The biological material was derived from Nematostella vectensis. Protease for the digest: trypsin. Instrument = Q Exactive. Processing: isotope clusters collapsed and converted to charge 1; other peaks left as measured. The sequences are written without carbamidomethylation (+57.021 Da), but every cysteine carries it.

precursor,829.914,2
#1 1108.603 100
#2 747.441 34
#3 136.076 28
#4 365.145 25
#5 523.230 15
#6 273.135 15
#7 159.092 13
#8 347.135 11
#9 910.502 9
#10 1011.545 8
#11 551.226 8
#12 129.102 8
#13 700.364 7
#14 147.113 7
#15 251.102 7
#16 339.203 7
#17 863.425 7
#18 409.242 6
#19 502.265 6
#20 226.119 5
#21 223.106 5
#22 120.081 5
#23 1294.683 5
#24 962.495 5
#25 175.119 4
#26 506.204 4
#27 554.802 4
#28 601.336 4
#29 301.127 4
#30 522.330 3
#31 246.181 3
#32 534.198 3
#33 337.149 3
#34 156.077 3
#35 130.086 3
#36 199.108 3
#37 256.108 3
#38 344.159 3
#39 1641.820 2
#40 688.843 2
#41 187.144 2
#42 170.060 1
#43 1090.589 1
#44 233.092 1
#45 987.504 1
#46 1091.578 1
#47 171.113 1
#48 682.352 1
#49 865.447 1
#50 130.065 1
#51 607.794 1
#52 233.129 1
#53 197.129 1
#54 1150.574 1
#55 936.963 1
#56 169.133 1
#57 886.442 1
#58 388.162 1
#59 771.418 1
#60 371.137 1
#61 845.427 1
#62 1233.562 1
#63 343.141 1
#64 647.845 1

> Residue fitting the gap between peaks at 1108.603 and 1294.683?
That is a gap of 186.080, so it matches tryptophan (W) (residue mass 186.079).

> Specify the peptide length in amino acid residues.
The peptide has 13 residues.

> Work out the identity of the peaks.
147.113  y1
246.181  y2
409.242  y3
522.330  y4
747.441  y6
910.502  y7
1011.545  y8
1108.603  y9
554.802  y9(2+)
1294.683  y10
647.845  y10(2+)
251.102  b2
365.145  b3
551.226  b4
129.102  y1-H2O
130.086  y1-NH3
1090.589  y9-H2O
1091.578  y9-NH3
233.092  b2-H2O
347.135  b3-H2O
534.198  b4-NH3
1233.562  b10-NH3
223.106  a2
337.149  a3
523.230  a4
171.113  int. PT-CO
199.108  int. PT
226.119  int. PQ
273.135  int. NW-CO
301.127  int. NW
339.203  int. PQL
388.162  int. SNW
502.265  int. YPQL
601.336  int. PQLYV
700.364  int. PTYPQL
136.076  imm. Y
159.092  imm. W

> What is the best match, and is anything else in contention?
YSNWPTYPQLYVK (confidence 0.99)